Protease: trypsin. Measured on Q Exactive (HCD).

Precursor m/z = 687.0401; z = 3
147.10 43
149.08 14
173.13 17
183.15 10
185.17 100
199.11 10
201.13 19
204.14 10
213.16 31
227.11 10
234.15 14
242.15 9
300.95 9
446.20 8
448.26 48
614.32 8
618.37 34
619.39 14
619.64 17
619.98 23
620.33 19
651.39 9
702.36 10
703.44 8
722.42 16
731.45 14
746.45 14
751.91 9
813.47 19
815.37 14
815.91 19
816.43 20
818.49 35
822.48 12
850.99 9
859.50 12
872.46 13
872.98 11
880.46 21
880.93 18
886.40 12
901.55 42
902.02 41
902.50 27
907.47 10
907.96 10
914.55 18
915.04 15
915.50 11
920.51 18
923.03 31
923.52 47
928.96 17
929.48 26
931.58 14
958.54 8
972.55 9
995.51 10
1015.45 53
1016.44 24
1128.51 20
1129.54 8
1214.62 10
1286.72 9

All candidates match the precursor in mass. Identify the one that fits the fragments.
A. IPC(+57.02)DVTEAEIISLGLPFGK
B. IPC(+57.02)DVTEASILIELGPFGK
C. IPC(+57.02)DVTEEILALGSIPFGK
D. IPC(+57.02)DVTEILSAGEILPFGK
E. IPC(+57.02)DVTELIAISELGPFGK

A, that is, IPC(+57.02)DVTEAEIISLGLPFGK.

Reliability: 99%
Fragment annotation: [(1015.45, "b(9)"), (448.26, "y(4)"), (818.49, "y(8)"), (618.37, "y(6)"), (914.55, "y(9)-NH3"), (931.58, "y(9)"), (731.45, "y(7)"), (815.37, "b(7)"), (886.40, "b(8)"), (204.14, "y(2)"), (183.15, "a(2)")]